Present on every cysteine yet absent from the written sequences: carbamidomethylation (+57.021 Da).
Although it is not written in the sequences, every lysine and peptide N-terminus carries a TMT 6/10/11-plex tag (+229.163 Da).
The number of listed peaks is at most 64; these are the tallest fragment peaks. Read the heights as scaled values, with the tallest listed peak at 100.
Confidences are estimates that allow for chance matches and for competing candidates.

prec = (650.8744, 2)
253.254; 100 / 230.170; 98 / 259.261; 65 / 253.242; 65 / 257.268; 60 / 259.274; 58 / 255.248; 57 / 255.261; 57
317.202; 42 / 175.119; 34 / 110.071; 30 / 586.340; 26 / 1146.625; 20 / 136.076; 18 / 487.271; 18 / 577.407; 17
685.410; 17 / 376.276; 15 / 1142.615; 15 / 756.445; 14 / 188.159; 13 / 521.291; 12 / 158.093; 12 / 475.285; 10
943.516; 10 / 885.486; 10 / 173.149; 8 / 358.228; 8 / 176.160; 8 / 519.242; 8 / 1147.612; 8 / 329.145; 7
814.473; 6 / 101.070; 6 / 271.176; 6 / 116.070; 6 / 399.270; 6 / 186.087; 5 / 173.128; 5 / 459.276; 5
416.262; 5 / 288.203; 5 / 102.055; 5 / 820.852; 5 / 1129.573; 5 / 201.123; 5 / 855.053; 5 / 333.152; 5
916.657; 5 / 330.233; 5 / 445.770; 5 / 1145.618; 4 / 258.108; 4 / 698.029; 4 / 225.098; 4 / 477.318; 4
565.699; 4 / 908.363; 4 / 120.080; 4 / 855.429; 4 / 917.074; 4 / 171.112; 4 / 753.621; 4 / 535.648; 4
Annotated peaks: 230.170 is whole tag, 175.119 is y1, 586.340 is b3, 487.271 is b2, 685.410 is b4, 756.445 is b5, 158.093 is y1-NH3, 943.516 is y8, 885.486 is b6, 358.228 is b1, 814.473 is y7, 101.070 is immonium Q, 271.176 is y2-NH3, 459.276 is a2, 416.262 is y3, 288.203 is y2, 102.055 is immonium E, 330.233 is a1
Leading candidate: QEVVAEQLR, 0.99
Modifications: only the fixed ones | Chemical formula: C53[13C]4H98N15[15N]O18 | Precursor error: -0.5 ppm | Explained intensity: 27% | Bond coverage: 8 of 8 | Protein: HECT-type E3 ubiquitin transferase (MGAL_10B066880, A0A8B6G1D3) | Location: 1298-1306 | Precursor neutral mass: 1299.734 Da | Order taken from the database: none

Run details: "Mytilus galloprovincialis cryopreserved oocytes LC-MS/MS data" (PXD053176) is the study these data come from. The sample material stems from Mytilus galloprovincialis. The sample: material: oocytes; multiplexed conditions: seawater control, DMSO 1.5 M, ethylene glycol 1.5 M, each cryoprotectant with flash freezing or monitored slow freezing; fraction: 2. Proteolysis: trypsin. Instrument: LTQ Orbitrap Elite.